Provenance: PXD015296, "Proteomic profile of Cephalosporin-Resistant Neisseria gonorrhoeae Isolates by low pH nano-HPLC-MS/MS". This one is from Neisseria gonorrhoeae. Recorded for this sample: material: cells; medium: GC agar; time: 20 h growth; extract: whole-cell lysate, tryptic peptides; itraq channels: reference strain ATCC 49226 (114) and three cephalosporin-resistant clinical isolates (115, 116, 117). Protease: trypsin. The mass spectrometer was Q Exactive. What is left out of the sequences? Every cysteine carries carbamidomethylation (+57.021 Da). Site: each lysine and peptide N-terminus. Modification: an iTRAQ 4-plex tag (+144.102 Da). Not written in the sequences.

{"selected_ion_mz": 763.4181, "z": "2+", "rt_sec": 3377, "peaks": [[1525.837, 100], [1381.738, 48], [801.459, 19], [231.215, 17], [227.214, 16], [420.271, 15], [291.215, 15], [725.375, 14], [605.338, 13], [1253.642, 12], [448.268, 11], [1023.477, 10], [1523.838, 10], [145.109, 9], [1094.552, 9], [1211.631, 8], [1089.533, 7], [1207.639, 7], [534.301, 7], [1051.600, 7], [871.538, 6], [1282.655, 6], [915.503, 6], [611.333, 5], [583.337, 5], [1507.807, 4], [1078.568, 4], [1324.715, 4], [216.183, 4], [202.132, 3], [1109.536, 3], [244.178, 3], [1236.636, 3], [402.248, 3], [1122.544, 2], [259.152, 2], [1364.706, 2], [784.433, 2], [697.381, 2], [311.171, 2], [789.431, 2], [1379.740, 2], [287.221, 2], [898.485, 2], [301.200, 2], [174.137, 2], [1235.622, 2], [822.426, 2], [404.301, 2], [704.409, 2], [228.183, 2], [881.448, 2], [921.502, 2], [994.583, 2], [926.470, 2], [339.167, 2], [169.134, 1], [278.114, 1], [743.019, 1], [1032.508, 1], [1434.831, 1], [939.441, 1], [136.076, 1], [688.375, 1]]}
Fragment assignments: 291.215: y1+ | 534.301: y3+ | 605.338: y4+ | 704.409: y5+ | 801.459: y6+ | 915.503: y7+ | 1078.568: y8+ | 1282.655: y10+ | 244.178: b1+ | 301.200: b2+ | 448.268: b3+ | 611.333: b4+ | 725.375: b5+ | 822.426: b6+ | 921.502: b7+ | 1235.622: b10+ | 402.248: y2-H2O+ | 784.433: y6-NH3+ | 898.485: y7-NH3+ | 216.183: a1+ | 420.271: a3+ | 583.337: a4+ | 697.381: a5+ | 1525.837: p+ | 311.171: internal NPV | 136.076: imm Y | 145.109: whole tag
Call: VGFYNPVANEK (99%)
PTMs: only the fixed ones
Formula: C65[13C]6H108N16[15N]2O19
Theoretical neutral mass: 1524.8180 Da
Error: +2.4 ppm
Intensity explained: 55%
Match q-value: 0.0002
Protein: Small ribosomal subunit protein bS16 (rpsP, Q5FA57)
Position in protein: 36-46